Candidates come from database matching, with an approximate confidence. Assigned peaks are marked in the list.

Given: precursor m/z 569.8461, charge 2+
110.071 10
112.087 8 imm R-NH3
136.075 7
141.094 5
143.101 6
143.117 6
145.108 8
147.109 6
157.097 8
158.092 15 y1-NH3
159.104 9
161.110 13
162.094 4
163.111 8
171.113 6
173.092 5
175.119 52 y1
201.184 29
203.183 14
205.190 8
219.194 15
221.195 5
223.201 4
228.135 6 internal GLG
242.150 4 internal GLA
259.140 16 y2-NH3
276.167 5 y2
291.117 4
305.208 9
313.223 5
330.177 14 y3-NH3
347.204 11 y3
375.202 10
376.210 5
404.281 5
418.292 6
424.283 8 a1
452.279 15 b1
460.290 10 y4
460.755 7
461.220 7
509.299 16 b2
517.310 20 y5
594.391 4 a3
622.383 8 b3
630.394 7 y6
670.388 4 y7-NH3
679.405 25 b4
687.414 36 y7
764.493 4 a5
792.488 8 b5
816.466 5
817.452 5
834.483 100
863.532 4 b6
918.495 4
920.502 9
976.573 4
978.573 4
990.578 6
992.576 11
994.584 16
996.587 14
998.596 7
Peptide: (+304.21)-FGLGLATR (high, 99%)
Elemental formula: C45[13C]7H87N14[15N]O13; Calculated monoisotopic mass: 1137.6813 Da; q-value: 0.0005; Observed mass: 1137.678 Da; Order not fixed by the main ion series: none

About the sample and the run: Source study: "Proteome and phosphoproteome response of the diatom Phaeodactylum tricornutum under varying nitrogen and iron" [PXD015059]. Taxonomy: Phaeodactylum tricornutum. Proteins were proteolysed with trypsin. Instrument: LTQ Orbitrap Velos.